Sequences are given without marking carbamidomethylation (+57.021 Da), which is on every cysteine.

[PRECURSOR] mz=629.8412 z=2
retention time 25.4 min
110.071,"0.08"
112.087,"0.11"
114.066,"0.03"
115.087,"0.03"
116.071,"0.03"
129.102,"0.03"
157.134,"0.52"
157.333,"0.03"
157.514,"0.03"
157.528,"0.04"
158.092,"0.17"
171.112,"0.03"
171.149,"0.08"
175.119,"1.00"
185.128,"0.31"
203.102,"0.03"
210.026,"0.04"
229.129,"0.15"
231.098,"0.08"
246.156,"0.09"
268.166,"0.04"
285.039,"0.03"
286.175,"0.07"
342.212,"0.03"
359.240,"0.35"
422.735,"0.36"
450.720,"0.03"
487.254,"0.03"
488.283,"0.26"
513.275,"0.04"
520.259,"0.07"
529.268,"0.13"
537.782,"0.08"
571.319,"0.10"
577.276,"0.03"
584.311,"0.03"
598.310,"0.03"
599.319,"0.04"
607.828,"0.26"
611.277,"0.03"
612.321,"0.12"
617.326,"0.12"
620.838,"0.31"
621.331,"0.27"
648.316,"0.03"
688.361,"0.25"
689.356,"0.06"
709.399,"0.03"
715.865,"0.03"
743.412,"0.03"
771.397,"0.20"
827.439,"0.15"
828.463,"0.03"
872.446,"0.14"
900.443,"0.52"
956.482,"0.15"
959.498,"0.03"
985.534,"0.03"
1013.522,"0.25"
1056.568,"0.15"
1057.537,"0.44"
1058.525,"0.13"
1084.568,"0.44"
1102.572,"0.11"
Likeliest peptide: ALTERAEELAR
Reliability: 99%
Not ruled out: nothing close
Mods: none; Theoretical neutral mass: 1257.6677 Da; Precursor mass error: +0.1 ppm; Matched intensity: 78%; Precursor neutral mass: 1257.668 Da; Residues whose order the peaks leave open: A1-L2
Peak labels:
110.071,"0.08" = ?
112.087,"0.11" = Imm-R-NH3
114.066,"0.03" = ?
115.087,"0.03" = ?
116.071,"0.03" = ?
129.102,"0.03" = ?
157.134,"0.52" = a2
157.333,"0.03" = ?
157.514,"0.03" = ?
157.528,"0.04" = ?
158.092,"0.17" = y1-NH3
171.112,"0.03" = ?
171.149,"0.08" = ?
175.119,"1.00" = y1
185.128,"0.31" = b2
203.102,"0.03" = internal TE-CO
210.026,"0.04" = ?
229.129,"0.15" = y2-NH3
231.098,"0.08" = internal TE
246.156,"0.09" = y2
268.166,"0.04" = b3-H2O
285.039,"0.03" = ?
286.175,"0.07" = b3
342.212,"0.03" = y3-NH3
359.240,"0.35" = y3
422.735,"0.36" = y7(2+)
450.720,"0.03" = b8(2+)
487.254,"0.03" = y8(2+)
488.283,"0.26" = y4
513.275,"0.04" = ?
520.259,"0.07" = ?
529.268,"0.13" = y9-NH3(2+)
537.782,"0.08" = y9(2+)
571.319,"0.10" = b5
577.276,"0.03" = ?
584.311,"0.03" = ?
598.310,"0.03" = ?
599.319,"0.04" = y5-H2O
607.828,"0.26" = ?
611.277,"0.03" = ?
612.321,"0.12" = ?
617.326,"0.12" = y5
620.838,"0.31" = precursor-H2O(2+)
621.331,"0.27" = precursor-NH3(2+)
648.316,"0.03" = ?
688.361,"0.25" = y6
689.356,"0.06" = ?
709.399,"0.03" = ?
715.865,"0.03" = ?
743.412,"0.03" = ?
771.397,"0.20" = b7
827.439,"0.15" = y7-NH3
828.463,"0.03" = ?
872.446,"0.14" = a8
900.443,"0.52" = b8
956.482,"0.15" = y8-NH3
959.498,"0.03" = ?
985.534,"0.03" = a9
1013.522,"0.25" = b9
1056.568,"0.15" = a10
1057.537,"0.44" = ?
1058.525,"0.13" = ?
1084.568,"0.44" = b10
1102.572,"0.11" = ?

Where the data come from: Sampled organism(s): Frankia alni ACN14a. The sample: strain: ACN14a. The protein sample was treated with trypsin for digestion. Recorded on Q Exactive.